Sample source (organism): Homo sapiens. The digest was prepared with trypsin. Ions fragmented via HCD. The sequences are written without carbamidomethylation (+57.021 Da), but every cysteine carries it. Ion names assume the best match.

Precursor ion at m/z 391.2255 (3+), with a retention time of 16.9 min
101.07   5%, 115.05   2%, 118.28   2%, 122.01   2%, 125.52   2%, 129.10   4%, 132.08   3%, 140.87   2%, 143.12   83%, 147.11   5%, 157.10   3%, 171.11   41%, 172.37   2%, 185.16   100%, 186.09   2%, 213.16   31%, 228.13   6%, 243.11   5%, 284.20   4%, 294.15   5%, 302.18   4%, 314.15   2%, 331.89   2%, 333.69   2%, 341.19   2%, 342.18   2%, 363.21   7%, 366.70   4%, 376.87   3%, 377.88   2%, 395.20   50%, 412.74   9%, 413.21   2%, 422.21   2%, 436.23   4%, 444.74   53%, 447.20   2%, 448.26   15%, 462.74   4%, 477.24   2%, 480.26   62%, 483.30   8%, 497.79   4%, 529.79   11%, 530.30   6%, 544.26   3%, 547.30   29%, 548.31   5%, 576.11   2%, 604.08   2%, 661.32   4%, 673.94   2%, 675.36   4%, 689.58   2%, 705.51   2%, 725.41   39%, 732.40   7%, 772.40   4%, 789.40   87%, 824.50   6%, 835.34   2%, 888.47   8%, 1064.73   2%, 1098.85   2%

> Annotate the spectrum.
185.16 is a2; 789.40 is y7; 143.12 is int(VA-CO); 480.26 is y9(2+); 444.74 is y8(2+); 395.20 is y7(2+); 171.11 is int(VA); 725.41 is y7-CH4SO; 213.16 is b2; 547.30 is y4; 448.26 is y9-CH4SO(2+); 529.79 is y10(2+); 412.74 is y8-CH4SO(2+); 888.47 is y8; 483.30 is y4-CH4SO; 228.13 is int(AVG); 101.07 is immonium Q; 147.11 is y1; 243.11 is int(GGQ); 294.15 is y2; 436.23 is y8-NH3(2+); 284.20 is b3; 675.36 is y5; 366.70 is y6(2+); 129.10 is y1-H2O; 497.79 is y10-CH4SO(2+); 157.10 is int(VG); 342.18 is int(VGGQ); 115.05 is int(GG); 186.09 is int(GQ)

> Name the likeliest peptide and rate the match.
* LVAVGGQPRM[Oxidation]K | very strong